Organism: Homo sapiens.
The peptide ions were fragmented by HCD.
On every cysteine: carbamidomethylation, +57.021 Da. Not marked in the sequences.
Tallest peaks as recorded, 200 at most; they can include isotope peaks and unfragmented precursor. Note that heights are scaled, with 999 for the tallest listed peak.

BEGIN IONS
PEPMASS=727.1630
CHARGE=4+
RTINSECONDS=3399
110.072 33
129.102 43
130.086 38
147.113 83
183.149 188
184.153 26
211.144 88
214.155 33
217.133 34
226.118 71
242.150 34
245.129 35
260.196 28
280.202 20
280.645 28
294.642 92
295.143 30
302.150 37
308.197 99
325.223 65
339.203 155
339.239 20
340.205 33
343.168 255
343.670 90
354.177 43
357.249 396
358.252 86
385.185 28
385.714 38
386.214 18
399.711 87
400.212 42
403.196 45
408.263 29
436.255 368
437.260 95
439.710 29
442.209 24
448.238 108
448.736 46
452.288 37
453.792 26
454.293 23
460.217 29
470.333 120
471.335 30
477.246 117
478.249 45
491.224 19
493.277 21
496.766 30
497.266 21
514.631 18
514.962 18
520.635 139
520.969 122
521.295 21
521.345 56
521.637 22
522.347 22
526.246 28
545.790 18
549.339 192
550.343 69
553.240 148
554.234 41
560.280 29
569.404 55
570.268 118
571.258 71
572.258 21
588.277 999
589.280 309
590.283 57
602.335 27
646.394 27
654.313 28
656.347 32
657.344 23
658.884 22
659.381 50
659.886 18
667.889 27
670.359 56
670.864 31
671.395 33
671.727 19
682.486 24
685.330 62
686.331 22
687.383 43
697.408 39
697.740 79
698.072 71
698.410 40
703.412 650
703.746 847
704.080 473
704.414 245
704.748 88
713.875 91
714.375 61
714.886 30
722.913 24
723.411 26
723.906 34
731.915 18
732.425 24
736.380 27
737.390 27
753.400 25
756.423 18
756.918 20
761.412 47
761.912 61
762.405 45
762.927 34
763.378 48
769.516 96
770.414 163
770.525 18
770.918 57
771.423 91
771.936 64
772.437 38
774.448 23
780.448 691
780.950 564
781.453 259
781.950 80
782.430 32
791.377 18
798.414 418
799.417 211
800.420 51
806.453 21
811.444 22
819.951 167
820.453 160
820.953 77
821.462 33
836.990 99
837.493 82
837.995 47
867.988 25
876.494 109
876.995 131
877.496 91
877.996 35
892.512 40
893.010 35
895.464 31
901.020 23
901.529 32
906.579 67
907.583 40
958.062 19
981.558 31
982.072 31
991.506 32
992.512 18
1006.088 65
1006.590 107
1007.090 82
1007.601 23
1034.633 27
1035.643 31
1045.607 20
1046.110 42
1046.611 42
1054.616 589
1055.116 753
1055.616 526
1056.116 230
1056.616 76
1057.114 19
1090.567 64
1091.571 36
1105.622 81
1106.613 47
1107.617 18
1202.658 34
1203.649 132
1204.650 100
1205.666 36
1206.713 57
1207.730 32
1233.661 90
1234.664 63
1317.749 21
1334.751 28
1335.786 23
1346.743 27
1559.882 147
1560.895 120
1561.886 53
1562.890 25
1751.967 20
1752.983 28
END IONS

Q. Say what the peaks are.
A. 147.113 -> y1 +K, 260.196 -> y2 +L, 357.249 -> y3 +P, 470.333 -> y4 +L, 569.404 -> y5 +V, 682.486 -> y6 +I, 769.516 -> y7 +S, 906.579 -> y8 +H, 453.792 -> y8²⁺, 1034.633 -> y9 +Q, 1206.713 -> y11 +TA, 667.889 -> y12²⁺ +Q, 731.915 -> y13²⁺ +Q, 1559.882 -> y14 +P, 780.448 -> y14²⁺, 520.635 -> y14³⁺, 836.990 -> y15²⁺ +I, 901.020 -> y16²⁺ +Q, 1006.088 -> y18²⁺ +PL, 1054.616 -> y19²⁺ +P, 703.412 -> y19³⁺, 245.129 -> b2 +PF, 302.150 -> b3 +G, 403.196 -> b4 +T, 460.217 -> b5 +G, 588.277 -> b6 +Q, 685.330 -> b7 +P, 798.414 -> b8 +L, 895.464 -> b9 +P, 1233.661 -> b12 +PLQ, 1346.743 -> b13 +I, 129.102 -> y1-H2O, 130.086 -> y1-NH3, 339.239 -> y3-H2O, 1317.749 -> y12-NH3, 658.884 -> y12-H2O²⁺, 659.381 -> y12-NH3²⁺, 723.411 -> y13-NH3²⁺, 771.936 -> y14-NH3²⁺, 892.512 -> y16-NH3²⁺, 1045.607 -> y19-H2O²⁺, 1046.110 -> y19-NH3²⁺, 385.185 -> b4-H2O, 442.209 -> b5-H2O, 570.268 -> b6-H2O, 217.133 -> a2, 560.280 -> a6, 770.414 -> a8, 1205.666 -> a12, 722.913 -> precursor-NH3⁴⁺, 183.149 -> internal-PL-CO, 211.144 -> internal-PL, 214.155 -> internal-LQ-CO, 226.118 -> internal-QP, 242.150 -> internal-LQ, 308.197 -> internal-PLP, 339.203 -> internal-QPL, 354.177 -> internal-PQQ, 436.255 -> internal-QPLP, 452.288 -> internal-PLQI, 549.339 -> internal-PPLQI, 646.394 -> internal-PLPPLQ, 110.072 -> H immonium, 184.153 -> internal-PL-CO iso1, 340.205 -> internal-QPL iso1, 358.252 -> y3 iso1, 437.260 -> internal-QPLP iso1, 454.293 -> y8²⁺ iso1, 471.335 -> y4 iso1, 520.969 -> y14³⁺ iso1, 550.343 -> internal-PPLQI iso1, 589.280 -> b6 iso1, 590.283 -> b6 iso2, 659.886 -> y12-NH3²⁺ iso1, 686.331 -> b7 iso1, 703.746 -> y19³⁺ iso1, 704.080 -> y19³⁺ iso2, 704.414 -> y19³⁺ iso3, 770.525 -> y7 iso1, 771.423 -> a8 iso1, 772.437 -> y14-NH3²⁺ iso1, 780.950 -> y14²⁺ iso1, 781.453 -> y14²⁺ iso2, 781.950 -> y14²⁺ iso3, 799.417 -> b8 iso1, 800.420 -> b8 iso2, 837.493 -> y15²⁺ iso1, 837.995 -> y15²⁺ iso2, 893.010 -> y16-NH3²⁺ iso1, 901.529 -> y16²⁺ iso1, 907.583 -> y8 iso1, 1006.590 -> y18²⁺ iso1, 1007.090 -> y18²⁺ iso2, 1035.643 -> y9 iso1, 1046.611 -> y19-NH3²⁺ iso1, 1055.116 -> y19²⁺ iso1, 1055.616 -> y19²⁺ iso2, 1056.116 -> y19²⁺ iso3, 1234.664 -> b12 iso1, 1560.895 -> y14 iso1, 1561.886 -> y14 iso2, 1562.890 -> y14 iso3

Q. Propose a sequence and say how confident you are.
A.
* PFGTGQPLPPLQIPQQTAQHSIVLPLK [0.99]